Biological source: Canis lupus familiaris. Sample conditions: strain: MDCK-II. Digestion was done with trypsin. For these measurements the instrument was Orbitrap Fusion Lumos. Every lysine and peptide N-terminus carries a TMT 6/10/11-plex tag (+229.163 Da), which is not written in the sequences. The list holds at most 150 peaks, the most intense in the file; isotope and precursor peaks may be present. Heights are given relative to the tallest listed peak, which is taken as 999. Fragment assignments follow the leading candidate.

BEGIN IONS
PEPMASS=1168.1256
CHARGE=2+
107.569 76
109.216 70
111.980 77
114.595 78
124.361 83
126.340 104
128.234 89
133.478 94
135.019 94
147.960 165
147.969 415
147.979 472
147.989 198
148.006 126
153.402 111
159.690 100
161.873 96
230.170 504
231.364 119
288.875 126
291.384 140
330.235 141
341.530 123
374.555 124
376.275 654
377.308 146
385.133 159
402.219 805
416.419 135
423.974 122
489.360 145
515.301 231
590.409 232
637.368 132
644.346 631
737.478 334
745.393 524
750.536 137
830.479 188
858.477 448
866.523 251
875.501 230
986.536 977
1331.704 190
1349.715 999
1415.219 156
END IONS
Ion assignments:
ion	m/z
y1 +K	376.275
y2 +I	489.360
y3 +T	590.409
y4 +F	737.478
y5 +E	866.523
y10	1349.715
b2 +GD	402.219
b3 +L	515.301
b4 +E	644.346
b5 +T	745.393
b6 +L	858.477
b7 +Q	986.536
y10-18	1331.704
a6	830.479
int. PGDD	385.133
intact tag	230.170
Call: GDLETLQPGDDVEFTIK
Reliability: 99%
Modifications: only the fixed ones | Molecular formula: C98[13C]8H169N21[15N]2O35 | Precursor mass error: +0.3 ppm | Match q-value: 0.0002 | Protein match: Cold shock domain-containing protein E1 (CSDE1, A0A8C0S5A5) | Position in protein: 264-280 | Organism: Canis lupus